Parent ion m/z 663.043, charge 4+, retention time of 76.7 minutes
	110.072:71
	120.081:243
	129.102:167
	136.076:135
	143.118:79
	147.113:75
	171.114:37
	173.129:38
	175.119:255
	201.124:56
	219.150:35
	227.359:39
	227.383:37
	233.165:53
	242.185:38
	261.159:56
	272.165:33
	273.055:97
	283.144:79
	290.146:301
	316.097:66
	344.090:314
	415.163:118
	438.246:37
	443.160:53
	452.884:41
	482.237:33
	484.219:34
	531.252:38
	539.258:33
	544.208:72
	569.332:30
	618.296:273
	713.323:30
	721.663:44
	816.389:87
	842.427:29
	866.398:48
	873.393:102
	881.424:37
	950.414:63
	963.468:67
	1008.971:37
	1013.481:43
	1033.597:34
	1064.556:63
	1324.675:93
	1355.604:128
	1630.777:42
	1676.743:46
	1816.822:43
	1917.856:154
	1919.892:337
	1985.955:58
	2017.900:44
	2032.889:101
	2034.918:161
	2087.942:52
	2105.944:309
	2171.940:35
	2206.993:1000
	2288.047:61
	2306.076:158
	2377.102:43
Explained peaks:
immonium H 110.07
immonium Y 136.08
int(AV-CO) 143.12
int(AV) 171.11
int(VT-CO) 173.13
y1 175.12
int(VT) 201.12
b2 273.06
y2 290.15
a3 316.10
b3 344.09
a4 415.16
b4 443.16
y8++ 484.22
b5 544.21
y5 618.30
y8-NH3 950.41
y11 1355.60
y14 1676.74
y16 1919.89
y17-NH3 2017.90
y17 2034.92
y18-H2O 2087.94
y18 2105.94
y19 2206.99
y20-H2O 2288.05
y20 2306.08
y21 2377.10
Top candidate: C[Pyro-carbamidomethyl]EAVTADSRPHSPQYPHDGRDDR
Estimated probability: 75%
Measured neutral mass: 2648.143 Da

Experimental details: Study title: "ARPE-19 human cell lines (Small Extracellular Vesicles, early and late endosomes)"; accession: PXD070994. The sample is from Homo sapiens. The sample: strain: ARPE-19; material: late endosomes; genotype: wild type. Digestion: trypsin. For these measurements the instrument was Q Exactive HF.